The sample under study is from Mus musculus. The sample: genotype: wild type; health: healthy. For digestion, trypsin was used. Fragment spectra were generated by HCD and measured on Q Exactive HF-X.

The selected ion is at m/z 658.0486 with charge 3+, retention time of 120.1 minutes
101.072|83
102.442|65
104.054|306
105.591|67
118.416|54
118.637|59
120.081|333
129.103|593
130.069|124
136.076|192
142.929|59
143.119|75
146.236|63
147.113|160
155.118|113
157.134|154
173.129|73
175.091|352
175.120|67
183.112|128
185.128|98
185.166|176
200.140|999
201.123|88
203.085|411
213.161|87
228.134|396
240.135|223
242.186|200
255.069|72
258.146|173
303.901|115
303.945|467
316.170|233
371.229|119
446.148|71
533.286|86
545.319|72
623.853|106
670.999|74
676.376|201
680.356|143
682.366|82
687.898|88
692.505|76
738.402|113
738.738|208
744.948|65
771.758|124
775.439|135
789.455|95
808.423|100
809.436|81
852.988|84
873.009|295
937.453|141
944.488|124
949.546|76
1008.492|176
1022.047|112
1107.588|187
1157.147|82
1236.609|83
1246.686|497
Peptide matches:
- NLGSLLKPGGFLVMVDALK: 90%
Mods: none
Elemental formula: C91H154N22O24S
Calculated mass: 1971.1227 Da
Intensity explained: 46%
Cleavages seen: 7 of 18
Protein: Nicotinamide N-methyltransferase (Nnmt, O55239)
Residues: 182-200
Taxon: Mus musculus
Order taken from the database: N1-L2, G3-L6, P8-L12, V15-L18
Peaks accounted for: 147.113 [y1] | 545.319 [y5] | 676.376 [y6] | 775.439 [y7] | 1246.686 [y12] | 623.853 [y12++] | 687.898 [y13++] | 873.009 [y17++] | 228.134 [b2] | 129.103 [y1-H2O] | 242.186 [y2-H2O] | 200.140 [a2] | 240.135 [internal LGS-H2O] | 258.146 [internal LGS] | 371.229 [internal LGSL] | 104.054 [imm. M] | 120.081 [imm. F]
Likely interfering peptide: MALVGLGVSHSVLKQVAEQFLNMR [z=4] - 175.120 [y1] | 203.085 [b2] | 316.170 [b3] | 533.286 [y4] | 680.356 [y5] | 937.453 [y7] | 1008.492 [y8]